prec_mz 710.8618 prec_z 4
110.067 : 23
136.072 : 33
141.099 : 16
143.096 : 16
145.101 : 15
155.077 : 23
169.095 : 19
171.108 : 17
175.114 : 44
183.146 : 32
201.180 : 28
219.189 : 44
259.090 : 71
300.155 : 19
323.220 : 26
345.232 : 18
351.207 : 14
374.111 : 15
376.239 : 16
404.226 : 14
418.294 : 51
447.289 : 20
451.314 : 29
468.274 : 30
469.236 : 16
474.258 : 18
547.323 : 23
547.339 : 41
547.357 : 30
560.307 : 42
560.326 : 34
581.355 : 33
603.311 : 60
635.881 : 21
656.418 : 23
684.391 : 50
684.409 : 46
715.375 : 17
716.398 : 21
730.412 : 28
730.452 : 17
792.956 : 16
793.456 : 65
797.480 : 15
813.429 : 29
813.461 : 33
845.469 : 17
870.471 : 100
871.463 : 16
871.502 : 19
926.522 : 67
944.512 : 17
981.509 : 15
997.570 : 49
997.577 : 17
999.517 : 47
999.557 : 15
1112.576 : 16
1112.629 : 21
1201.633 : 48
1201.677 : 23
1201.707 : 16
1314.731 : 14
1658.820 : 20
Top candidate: [+304.2054]-LEHLEAFGIDGNGALEGPIEEVAR (prob. 0.99)
Modified residues: an iTRAQ 8-plex tag on the N-terminus
Chemical formula: C118[13C]7H198N33[15N]O41
Mass error: -16.8 ppm
Matched intensity: 37%
Bond coverage: 16 of 23
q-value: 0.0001
Species: Arachis hypogaea
Residues whose order the peaks leave open: F7-G8, G11-A14, E21-R24
Annotated peaks: internal LEG at 300.155, b1+ at 418.294, y4+ at 474.258, b2+ at 547.339, y5+ at 603.311, b3+ at 684.391, b10++ at 715.375, y6+ at 716.398, b4+ at 797.480, y7+ at 813.461, y8+ at 870.471, b5+ at 926.522, y9-H2O+ at 981.509, b6+ at 997.570, y9+ at 999.517, y10+ at 1112.576, b8+ at 1201.633, b9+ at 1314.731

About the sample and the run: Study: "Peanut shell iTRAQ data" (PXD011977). The sample was prepared from Arachis hypogaea. Sample details: run type: fraction series; material: shell; extract: high-pH reversed-phase peptide fraction; itraq channels: mixed treatment conditions. Protein cleavage by trypsin. These spectra were measured on TripleTOF 5600.